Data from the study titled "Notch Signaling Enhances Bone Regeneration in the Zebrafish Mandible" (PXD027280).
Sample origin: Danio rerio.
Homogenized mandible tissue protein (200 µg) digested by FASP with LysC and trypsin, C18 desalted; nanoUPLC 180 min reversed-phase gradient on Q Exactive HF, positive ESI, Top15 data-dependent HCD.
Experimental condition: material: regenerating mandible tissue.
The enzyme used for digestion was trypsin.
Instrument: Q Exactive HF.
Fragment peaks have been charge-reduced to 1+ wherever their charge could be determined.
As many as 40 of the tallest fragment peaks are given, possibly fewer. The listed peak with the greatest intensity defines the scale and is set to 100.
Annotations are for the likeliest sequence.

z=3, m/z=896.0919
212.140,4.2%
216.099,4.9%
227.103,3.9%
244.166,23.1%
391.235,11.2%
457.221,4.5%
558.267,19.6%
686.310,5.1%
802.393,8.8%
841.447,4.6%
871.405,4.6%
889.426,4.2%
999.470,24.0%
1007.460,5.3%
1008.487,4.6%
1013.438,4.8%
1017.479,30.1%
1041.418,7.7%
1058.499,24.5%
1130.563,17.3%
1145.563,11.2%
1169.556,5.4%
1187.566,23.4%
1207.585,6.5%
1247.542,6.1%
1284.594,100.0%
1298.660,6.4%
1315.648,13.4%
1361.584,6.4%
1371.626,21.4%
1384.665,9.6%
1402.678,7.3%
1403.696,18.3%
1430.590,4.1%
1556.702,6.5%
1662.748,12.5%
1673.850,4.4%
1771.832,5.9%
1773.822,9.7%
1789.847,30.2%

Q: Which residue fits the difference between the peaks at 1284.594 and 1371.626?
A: Difference 87.032, in line with serine (S) (residue mass 87.032).

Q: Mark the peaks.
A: 244.17 = y(2) +PK; 391.24 = y(3) +F; 841.45 = y(7); 1058.50 = y(9) +GC(+57.02); 1284.59 = y(11) +PE; 1371.63 = y(12) +S; 1556.70 = y(14) +GQ; 457.22 = b(4); 558.27 = b(5) +T; 802.39 = b(7) +PF; 889.43 = b(8) +S; 1017.48 = b(9) +Q; 1130.56 = b(10) +L; 1315.65 = b(12) +GQ; 1402.68 = b(13) +S; 871.41 = b(8)-H2O; 999.47 = b(9)-H2O; 1384.67 = b(13)-H2O; 216.10 = int SQ; 227.10 = int PE

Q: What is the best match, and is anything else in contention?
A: ATFHTPFSQLGQSPEGC(+57.02)SSYLFPK
Assignment confidence: confident, 99%
Other contenders: none found

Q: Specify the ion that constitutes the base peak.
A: The identity of the m/z 1284.594 peak is y(11): the last 11 residues (PEGCSSYLFPK), charge 1+.

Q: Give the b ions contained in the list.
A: b4, b5, b7, b8, b9, b10, b12 and b13.

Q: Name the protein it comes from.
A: Enoyl-CoA delta isomerase 2 (eci2, A0A8M1N0S4), residues 264 to 287.

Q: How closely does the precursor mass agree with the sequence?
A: Expected m/z 896.0917; deviation +0.2 ppm.